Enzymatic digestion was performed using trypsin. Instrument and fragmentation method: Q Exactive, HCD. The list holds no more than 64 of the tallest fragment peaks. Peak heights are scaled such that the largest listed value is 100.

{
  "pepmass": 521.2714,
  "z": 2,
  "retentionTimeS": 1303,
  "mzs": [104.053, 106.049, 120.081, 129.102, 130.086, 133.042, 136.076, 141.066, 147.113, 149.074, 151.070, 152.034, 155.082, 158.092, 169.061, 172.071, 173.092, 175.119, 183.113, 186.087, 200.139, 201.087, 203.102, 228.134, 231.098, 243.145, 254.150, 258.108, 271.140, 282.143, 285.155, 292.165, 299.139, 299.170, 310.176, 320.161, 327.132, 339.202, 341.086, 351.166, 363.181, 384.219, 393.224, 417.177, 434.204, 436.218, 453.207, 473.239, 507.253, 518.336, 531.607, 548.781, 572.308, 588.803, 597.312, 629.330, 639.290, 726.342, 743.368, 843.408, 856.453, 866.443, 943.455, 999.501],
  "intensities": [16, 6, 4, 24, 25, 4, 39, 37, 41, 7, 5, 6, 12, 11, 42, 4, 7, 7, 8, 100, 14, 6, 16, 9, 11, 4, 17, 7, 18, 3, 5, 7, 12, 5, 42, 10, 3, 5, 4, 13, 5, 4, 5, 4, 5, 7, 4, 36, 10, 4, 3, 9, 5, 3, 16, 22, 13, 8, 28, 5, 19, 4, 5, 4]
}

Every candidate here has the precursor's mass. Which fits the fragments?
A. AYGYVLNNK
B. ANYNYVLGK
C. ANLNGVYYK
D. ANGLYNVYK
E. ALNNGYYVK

C, which is ANLNGVYYK.

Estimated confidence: very strong, 99%
Assignments: 186.087 (b(2)) | 310.176 (y(2)) | 169.061 (b(2)-NH3) | 147.113 (y(1)) | 136.076 (imm Y) | 473.239 (y(3)) | 743.368 (y(6)) | 130.086 (y(1)-NH3) | 129.102 (y(1)-H2O) | 629.330 (y(5)) | 856.453 (y(7)) | 271.140 (internal NGV) | 200.139 (internal NL-CO) | 299.139 (internal YY-CO) | 158.092 (a(2)) | 320.161 (internal GVY) | 228.134 (internal NL) | 726.342 (y(6)-NH3) | 292.165 (y(2)-H2O) | 285.155 (internal LNG) | 572.308 (y(4)) | 299.170 (b(3)) | 434.204 (internal NGVY) | 172.071 (internal NG) | 453.207 (b(5)-NH3) | 327.132 (internal YY) | 282.143 (b(3)-NH3)